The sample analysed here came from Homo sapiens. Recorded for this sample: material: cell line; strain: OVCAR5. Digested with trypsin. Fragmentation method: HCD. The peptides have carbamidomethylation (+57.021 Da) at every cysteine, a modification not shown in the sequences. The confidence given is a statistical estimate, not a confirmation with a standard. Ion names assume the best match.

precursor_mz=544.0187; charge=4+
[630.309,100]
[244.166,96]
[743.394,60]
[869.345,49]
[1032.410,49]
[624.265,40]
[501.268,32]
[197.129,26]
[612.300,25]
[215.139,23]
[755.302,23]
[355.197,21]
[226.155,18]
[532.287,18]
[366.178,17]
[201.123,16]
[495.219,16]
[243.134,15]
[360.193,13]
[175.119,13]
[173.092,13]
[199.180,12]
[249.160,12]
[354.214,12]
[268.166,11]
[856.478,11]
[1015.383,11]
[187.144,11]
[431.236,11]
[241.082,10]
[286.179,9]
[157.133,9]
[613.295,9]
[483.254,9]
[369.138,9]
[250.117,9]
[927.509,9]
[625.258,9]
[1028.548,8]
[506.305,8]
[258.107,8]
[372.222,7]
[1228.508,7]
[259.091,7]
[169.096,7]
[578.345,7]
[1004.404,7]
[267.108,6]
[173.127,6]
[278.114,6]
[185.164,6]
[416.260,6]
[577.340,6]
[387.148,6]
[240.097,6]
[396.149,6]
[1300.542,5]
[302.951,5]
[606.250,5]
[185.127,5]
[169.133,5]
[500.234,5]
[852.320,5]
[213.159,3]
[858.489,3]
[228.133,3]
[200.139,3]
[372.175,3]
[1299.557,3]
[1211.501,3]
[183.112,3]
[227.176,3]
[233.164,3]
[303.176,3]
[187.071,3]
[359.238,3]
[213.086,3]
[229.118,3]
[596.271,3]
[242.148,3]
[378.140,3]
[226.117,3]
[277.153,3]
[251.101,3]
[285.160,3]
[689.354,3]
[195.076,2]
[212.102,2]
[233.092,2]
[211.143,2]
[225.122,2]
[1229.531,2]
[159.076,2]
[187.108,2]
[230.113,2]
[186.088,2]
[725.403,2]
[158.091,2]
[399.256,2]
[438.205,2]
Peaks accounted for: {"y(2)": 244.166, "y(3)": 372.222, "y(4)": 501.268, "y(5)": 630.309, "y(6)": 743.394, "y(7)": 856.478, "y(8)": 927.509, "b(2)": 229.118, "b(3)": 366.178, "b(4)": 495.219, "b(5)": 624.265, "b(6)": 755.302, "b(7)": 869.345, "b(8)": 1032.410, "y(2)-H2O": 226.155, "y(3)-H2O": 354.214, "y(3)-NH3": 355.197, "y(4)-H2O": 483.254, "y(5)-H2O": 612.300, "b(5)-H2O": 606.250, "b(7)-NH3": 852.320, "b(8)-NH3": 1015.383, "b(11)-H2O": 1299.557, "b(11)-NH3": 1300.542, "a(2)": 201.123, "a(5)": 596.271, "internal AI-CO": 157.133, "internal TA": 173.092, "internal AI": 185.127, "internal IT-CO": 187.144, "internal IT-H2O": 197.129, "internal II-CO": 199.180, "internal IT": 215.139, "internal IE-H2O": 225.122, "internal QP": 226.117, "internal II": 227.176, "internal EQ-CO": 230.113, "internal EQ-H2O": 240.097, "internal EE-H2O": 241.082, "internal IE": 243.134, "internal YI-CO": 249.160, "internal NY-CO": 250.117, "internal EQ": 258.107, "internal EE": 259.091, "internal HE": 267.108, "internal YI": 277.153, "internal NY": 278.114, "internal EEQ-H2O": 369.138, "internal IEE": 372.175, "internal HEE-H2O": 378.140, "internal EEQ": 387.148, "internal HEE": 396.149, "internal IEEQ": 500.234}
Top candidate: DLHEEMNYITAIIEEQPK
Est. probability: 0.99
Competing matches: -
Modified residues: none
Share of listed intensity explained: 78%
Species: Homo sapiens
Neutral mass: 2172.046 Da